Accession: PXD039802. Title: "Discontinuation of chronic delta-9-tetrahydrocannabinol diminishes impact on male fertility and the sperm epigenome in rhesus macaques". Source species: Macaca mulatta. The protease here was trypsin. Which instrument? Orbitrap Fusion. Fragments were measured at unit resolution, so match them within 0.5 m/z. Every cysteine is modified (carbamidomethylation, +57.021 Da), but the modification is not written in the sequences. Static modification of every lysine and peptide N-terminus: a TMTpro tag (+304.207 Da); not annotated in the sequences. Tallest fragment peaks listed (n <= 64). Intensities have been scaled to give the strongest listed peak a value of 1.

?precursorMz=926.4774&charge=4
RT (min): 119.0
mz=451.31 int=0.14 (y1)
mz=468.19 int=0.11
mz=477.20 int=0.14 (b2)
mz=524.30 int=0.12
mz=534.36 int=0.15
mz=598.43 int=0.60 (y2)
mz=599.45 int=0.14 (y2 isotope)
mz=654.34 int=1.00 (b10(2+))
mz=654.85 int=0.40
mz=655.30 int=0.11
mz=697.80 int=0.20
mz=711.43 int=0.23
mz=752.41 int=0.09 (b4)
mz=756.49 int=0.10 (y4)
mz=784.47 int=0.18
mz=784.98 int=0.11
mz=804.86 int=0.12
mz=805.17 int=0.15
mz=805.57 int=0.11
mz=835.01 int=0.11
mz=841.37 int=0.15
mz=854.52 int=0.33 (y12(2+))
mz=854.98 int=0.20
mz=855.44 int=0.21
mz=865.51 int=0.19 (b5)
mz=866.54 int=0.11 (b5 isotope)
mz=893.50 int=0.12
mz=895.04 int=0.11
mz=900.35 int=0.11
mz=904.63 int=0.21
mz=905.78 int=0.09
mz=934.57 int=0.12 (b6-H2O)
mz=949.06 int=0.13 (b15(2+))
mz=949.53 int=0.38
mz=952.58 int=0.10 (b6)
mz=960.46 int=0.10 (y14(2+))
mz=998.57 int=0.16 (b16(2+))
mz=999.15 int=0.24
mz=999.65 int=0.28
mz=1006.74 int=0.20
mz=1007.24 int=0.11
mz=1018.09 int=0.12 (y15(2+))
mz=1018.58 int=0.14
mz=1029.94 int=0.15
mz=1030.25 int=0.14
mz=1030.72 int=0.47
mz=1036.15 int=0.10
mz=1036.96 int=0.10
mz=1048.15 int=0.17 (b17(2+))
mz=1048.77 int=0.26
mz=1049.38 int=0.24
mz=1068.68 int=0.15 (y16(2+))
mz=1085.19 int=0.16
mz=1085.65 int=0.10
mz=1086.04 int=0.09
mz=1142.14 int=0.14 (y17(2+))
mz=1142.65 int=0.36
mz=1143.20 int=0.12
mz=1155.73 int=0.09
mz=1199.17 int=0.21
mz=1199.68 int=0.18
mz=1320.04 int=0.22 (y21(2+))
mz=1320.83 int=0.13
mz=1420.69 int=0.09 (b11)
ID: DGFQLSLGNALFTDLVVDVQDTFM(ox)SAM(ox)K
Chance of being right: 99%
Modified residues: oxidation on M24 and oxidation on M27; Calculated mass: 3701.8818 Da; Precursor error: -0.3 ppm; Measured neutral mass: 3701.880 Da; Order not shown by the fragments: D1-G2, F3-Q4, G8-A10, D18-M24, S25-A26